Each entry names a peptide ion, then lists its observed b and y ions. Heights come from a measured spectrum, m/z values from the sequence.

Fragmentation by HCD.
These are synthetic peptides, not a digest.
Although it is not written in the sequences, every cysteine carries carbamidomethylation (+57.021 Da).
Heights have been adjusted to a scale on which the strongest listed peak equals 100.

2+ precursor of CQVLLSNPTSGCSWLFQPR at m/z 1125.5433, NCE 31
175.119 4 y1
272.172 24 y2
289.096 50 b2
388.165 70 b3
400.230 15 y3
501.249 37 b4
547.299 13 y4
614.333 10 b5
660.383 15 y5
718.343 12 y12(2+)
933.494 5 y7
1093.525 6 y8
1150.546 15 y9
1237.578 16 y10
1338.626 5 y11
1435.679 100 y12
1549.722 24 y13
1636.754 30 y14
1749.838 18 y15
1862.922 3 y16

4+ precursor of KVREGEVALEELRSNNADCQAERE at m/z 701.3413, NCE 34
148.060 12 y1
228.171 2 b2
257.161 2 b4(2+)
285.672 2 b5(2+)
304.162 44 y2
316.654 1 y5(2+)
350.193 43 b6(2+)
384.272 6 b3
396.669 13 y6(2+)
399.727 58 b7(2+)
433.204 34 y3
435.246 94 b8(2+)
491.788 36 b9(2+)
504.241 100 y4
513.314 3 b4
556.309 13 b10(2+)
570.336 4 b5
570.976 3 b15(3+)
608.990 8 b16(3+)
620.830 7 b11(2+)
632.300 51 y5
632.669 3 b17(3+)
645.294 3 y16(3+)
671.012 3 b18(3+)
677.372 1 b12(2+)
699.378 59 b6
725.310 7 y12(2+)
755.423 8 b13(2+)
781.852 41 y13(2+)
792.331 71 y6
798.447 27 b7
798.939 2 b14(2+)
846.374 47 y14(2+)
855.960 18 b15(2+)
859.065 2 y22(3+)
869.484 47 b8
892.088 6 y23(3+)
907.357 34 y7
910.895 76 y15(2+)
912.982 25 b16(2+)
948.500 4 b17(2+)
967.437 43 y16(2+)
978.395 6 y8
982.568 7 b9
1002.956 28 y17(2+)
1006.014 32 b18(2+)
1052.490 3 y18(2+)
1086.029 2 b19(2+)
1092.438 2 y9
1111.611 3 b10

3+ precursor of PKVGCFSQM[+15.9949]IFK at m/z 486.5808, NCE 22
147.113 58 y1
226.155 30 b2
271.641 14 b5(2+)
277.654 3 y4(2+)
294.181 57 y2
325.223 8 b3
341.683 12 y5(2+)
345.176 46 b6(2+)
382.245 5 b4
385.199 30 y6(2+)
388.692 28 b7(2+)
407.265 21 y3
452.721 21 b8(2+)
458.733 22 y7(2+)
526.239 44 b9(2+)
538.749 9 y8(2+)
542.276 15 b5
554.301 48 y4
567.260 6 y9(2+)
582.781 43 b10(2+)
616.794 35 y10(2+)
656.315 24 b11(2+)
680.841 45 y11(2+)
682.359 76 y5
689.344 16 b6
769.391 100 y6
776.376 7 b7
904.435 3 b8
916.460 19 y7
1051.470 2 b9
1164.554 3 b10

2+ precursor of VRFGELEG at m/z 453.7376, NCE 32
205.082 3 y2
256.177 5 b2
295.158 2 b5(2+)
460.267 5 b4
589.309 100 b5
702.393 42 b6
831.436 2 b7

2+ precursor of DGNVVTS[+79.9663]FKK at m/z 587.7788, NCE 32
147.113 10 y1
173.056 17 b2
275.208 9 y2
287.099 100 b3
386.167 35 b4
422.276 11 y3
444.733 2 y7(2+)
485.235 5 b5
589.275 6 y4
690.322 11 y5
789.391 42 y6
888.459 12 y7

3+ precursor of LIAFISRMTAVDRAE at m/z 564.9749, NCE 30
148.060 6 y1
227.175 12 b2
298.213 3 b3
375.199 3 y3
490.226 1 y4
568.280 5 y10(2+)
589.294 2 y5
624.822 12 y11(2+)
660.331 2 y6
698.356 19 y12(2+)
733.875 100 y13(2+)
761.379 2 y7
790.417 9 y14(2+)

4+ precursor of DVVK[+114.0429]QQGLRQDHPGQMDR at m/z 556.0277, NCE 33
175.119 23 y1
215.103 42 b2
314.171 4 b3
342.687 2 b5(2+)
352.163 89 y6(2+)
420.693 7 y7(2+)
421.186 10 y3
470.562 5 y12(3+)
513.248 6 y13(3+)
549.245 11 y4
555.934 31 y14(3+)
606.266 34 y5
620.286 4 y10(2+)
636.647 89 y15(3+)
669.669 100 y16(3+)
703.319 67 y6
705.339 23 y12(2+)
759.892 6 b12(2+)
769.368 22 y13(2+)
833.397 38 y14(2+)
840.378 20 y7
954.466 8 y15(2+)

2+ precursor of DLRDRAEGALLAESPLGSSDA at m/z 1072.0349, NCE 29
385.219 4 b3
436.167 2 y5
500.246 15 b4
646.304 18 y7
656.347 3 b5
705.870 12 b13(2+)
733.336 18 y8
749.386 6 b14(2+)
854.455 8 b16(2+)
856.427 11 b7
882.966 7 b17(2+)
926.482 7 b18(2+)
933.416 3 y10
969.998 17 b19(2+)
1014.521 100 y20(2+)
1027.511 89 b20(2+)
1410.734 4 b13

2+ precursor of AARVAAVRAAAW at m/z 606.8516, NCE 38
143.081 55 b2
205.097 79 y1
270.666 3 b6(2+)
276.134 47 y2
299.183 60 b3
320.200 10 b7(2+)
347.171 2 y3
398.251 75 b4
418.208 1 y4
433.770 12 b9(2+)
469.288 40 b5
504.807 24 b11(2+)
535.815 12 y10(2+)
540.325 46 b6
571.333 9 y11(2+)
574.310 13 y5
639.394 33 b7
673.378 18 y6
744.415 38 y7
815.452 100 y8
914.521 81 y9
937.569 1 b10
1008.606 2 b11

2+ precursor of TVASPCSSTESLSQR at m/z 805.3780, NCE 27
175.119 2 y1
201.123 23 b2
272.160 13 b3
303.178 1 y2
359.193 13 b4
390.210 8 y3
503.294 2 y4
577.759 2 y10(2+)
590.326 6 y5
626.285 100 y11(2+)
669.801 30 y12(2+)
705.320 8 y13(2+)
719.368 4 y6
820.416 6 y7
907.448 7 y8
994.480 11 y9
1154.511 6 y10
1251.563 56 y11
1338.595 12 y12
1409.633 13 y13

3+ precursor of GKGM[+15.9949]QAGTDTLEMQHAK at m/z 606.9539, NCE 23
482.214 33 b10(2+)
614.308 67 y5
743.350 100 y6
817.369 33 y15(2+)